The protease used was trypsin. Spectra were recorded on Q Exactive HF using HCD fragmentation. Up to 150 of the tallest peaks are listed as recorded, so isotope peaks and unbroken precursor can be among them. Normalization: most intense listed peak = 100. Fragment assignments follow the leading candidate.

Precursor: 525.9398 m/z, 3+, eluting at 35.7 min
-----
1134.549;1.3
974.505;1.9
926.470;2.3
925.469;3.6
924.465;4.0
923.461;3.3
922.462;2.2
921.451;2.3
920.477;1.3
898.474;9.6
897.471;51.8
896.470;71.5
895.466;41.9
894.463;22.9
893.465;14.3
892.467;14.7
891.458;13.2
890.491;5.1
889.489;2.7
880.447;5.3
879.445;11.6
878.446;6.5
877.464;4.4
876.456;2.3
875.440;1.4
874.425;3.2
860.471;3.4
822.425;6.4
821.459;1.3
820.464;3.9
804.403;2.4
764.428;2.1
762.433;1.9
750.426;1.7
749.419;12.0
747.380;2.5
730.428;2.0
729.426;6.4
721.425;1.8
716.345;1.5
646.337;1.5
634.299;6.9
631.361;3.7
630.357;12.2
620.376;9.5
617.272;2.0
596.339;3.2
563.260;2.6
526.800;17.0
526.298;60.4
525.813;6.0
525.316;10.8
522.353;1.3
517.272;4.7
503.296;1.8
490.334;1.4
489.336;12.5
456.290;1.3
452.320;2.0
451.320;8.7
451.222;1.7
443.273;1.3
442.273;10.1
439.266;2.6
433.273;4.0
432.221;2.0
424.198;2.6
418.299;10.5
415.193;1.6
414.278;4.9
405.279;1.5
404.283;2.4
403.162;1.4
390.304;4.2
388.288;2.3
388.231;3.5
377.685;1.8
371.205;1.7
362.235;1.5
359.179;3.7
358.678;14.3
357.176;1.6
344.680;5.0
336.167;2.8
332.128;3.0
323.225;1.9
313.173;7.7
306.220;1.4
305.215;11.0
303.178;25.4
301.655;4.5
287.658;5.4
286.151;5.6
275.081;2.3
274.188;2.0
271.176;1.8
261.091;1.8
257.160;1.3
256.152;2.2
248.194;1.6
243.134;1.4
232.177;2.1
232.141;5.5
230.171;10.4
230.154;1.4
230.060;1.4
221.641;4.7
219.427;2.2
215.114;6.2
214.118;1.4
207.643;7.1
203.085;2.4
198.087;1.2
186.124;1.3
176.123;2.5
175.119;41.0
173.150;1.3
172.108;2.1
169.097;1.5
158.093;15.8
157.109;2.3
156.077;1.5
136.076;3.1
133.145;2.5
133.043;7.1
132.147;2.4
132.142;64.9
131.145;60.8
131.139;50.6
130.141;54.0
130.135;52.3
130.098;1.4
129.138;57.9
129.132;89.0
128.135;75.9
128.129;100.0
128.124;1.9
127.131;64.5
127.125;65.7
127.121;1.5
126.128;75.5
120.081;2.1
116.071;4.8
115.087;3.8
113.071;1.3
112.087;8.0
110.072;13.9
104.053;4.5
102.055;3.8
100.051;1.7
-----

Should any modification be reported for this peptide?
Yes, it carries a TMTpro tag on the N-terminus and carbamidomethylation on C2.

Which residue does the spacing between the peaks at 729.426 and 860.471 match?
With a residue mass of 131.040, methionine (M) matches the gap of 131.045.

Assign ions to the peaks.
175.119 [y1 +R], 274.188 [y2 +V], 388.231 [y3 +N], 517.272 [y4 +E], 630.357 [y5 +L], 729.426 [y6 +V], 860.471 [y7 +M], 974.505 [y8 +N], 1134.549 [y9 +C[+57.0215]], 442.273 [b1 +[+304.2071]-H], 221.641 [b1 2+], 301.655 [b2 2+ +C[+57.0215]], 716.345 [b3 +N], 358.678 [b3 2+], 424.198 [b4 2+ +M], 157.109 [y1-H2O], 158.093 [y1-NH3], 257.160 [y2-NH3], 371.205 [y3-NH3], 415.193 [b4-H2O 2+], 414.278 [a1], 357.176 [LEN internal], 102.055 [immonium E], 104.053 [immonium M], 110.072 [immonium H], 112.087 [immonium R-NH3], 133.043 [immonium C(cam)], 305.215 [whole tag], 126.128 [reporter], 127.121 [reporter], 127.125 [reporter], 127.131 [reporter], 128.124 [reporter], 128.129 [reporter], 128.135 [reporter], 129.132 [reporter], 129.138 [reporter], 130.135 [reporter], 130.141 [reporter], 131.139 [reporter], 131.145 [reporter], 132.142 [reporter], 132.147 [reporter], 133.145 [reporter], 176.123 [y1 13C], 306.220 [whole tag 13C], 359.179 [b3 2+ 13C], 443.273 [b1 13C], 631.361 [y5 13C], 730.428 [y6 13C]

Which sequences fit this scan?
{"[+304.2071]-HC[+57.0215]NMVLENVR": "99%"}
Further peaks fit a co-eluting peptide: [+304.2071]-LAMEAGR (2+, m/z 526.30): 232.141 [y2], 303.178 [y3], 432.221 [y4], 489.336 [b2], 563.260 [y5], 620.376 [b3], 634.299 [y6], 749.419 [b4]